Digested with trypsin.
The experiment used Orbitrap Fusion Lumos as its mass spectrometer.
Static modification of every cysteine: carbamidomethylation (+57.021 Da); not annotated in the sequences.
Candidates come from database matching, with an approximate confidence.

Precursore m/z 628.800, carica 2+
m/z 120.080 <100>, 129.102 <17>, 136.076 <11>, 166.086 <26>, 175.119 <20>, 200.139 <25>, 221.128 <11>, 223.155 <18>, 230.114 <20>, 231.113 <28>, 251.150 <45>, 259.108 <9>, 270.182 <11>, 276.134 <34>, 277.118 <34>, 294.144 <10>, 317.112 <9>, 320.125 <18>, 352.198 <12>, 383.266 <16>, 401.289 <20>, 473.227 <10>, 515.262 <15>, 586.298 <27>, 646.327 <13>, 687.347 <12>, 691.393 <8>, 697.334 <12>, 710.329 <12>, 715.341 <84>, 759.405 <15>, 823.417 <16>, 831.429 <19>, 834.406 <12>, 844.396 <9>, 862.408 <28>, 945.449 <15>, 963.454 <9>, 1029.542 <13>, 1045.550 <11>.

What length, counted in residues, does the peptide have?
The peptide is 10 residues long.

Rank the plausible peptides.
HLTYAEFTQF (confidence 99%)

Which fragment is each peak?
120.080 = imm(F), 715.341 = b6, 251.150 = b2, 277.118 = y2-NH3, 276.134 = y2-H2O, 862.408 = b7, 586.298 = b5, 166.086 = y1, 230.114 = int(TQ), 223.155 = a2, 945.449 = b8-H2O, 515.262 = b4, 697.334 = b6-H2O, 687.347 = a6, 352.198 = b3, 136.076 = imm(Y), 473.227 = b8-H2O++, 294.144 = y2, 844.396 = b7-H2O, 963.454 = b8